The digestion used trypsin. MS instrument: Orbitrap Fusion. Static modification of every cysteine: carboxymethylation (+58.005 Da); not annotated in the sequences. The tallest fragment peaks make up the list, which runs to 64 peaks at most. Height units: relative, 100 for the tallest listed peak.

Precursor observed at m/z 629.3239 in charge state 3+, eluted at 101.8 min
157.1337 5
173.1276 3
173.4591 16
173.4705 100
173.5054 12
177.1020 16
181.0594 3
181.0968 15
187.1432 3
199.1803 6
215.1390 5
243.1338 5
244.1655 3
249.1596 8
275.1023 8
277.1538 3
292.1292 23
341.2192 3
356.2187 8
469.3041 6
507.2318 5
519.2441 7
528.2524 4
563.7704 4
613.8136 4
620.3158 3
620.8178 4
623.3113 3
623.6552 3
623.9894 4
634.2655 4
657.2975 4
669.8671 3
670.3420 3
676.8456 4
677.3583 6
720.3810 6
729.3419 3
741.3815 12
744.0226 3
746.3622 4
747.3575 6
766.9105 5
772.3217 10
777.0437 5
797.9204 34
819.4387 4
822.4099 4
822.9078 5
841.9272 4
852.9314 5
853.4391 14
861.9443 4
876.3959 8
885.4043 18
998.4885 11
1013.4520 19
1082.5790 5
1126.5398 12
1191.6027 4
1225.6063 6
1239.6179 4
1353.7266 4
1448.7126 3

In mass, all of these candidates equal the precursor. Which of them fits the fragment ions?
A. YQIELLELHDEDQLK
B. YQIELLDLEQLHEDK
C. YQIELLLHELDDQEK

Final answer: C, YQIELLLHELDDQEK.

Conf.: 0.99
Assignments: 275.10 -> b2-NH3; 292.13 -> b2; 356.22 -> int IEL; 469.30 -> int IELL; 507.23 -> y8^2+; 519.24 -> y4; 563.77 -> y9^2+; 620.32 -> y10^2+; 620.82 -> y10^2+ isotope; 623.31 -> parent-H2O^3+; 623.66 -> parent-NH3^3+; 623.99 -> parent-NH3^3+ isotope; 634.27 -> y5; 676.85 -> y11^2+; 729.34 -> y6-H2O; 741.38 -> y12^2+; 747.36 -> y6; 797.92 -> y13^2+; 852.93 -> y14-H2O^2+; 853.44 -> y14-NH3^2+; 861.94 -> y14^2+; 876.40 -> y7; 1013.45 -> y8; 1126.54 -> y9; 1239.62 -> y10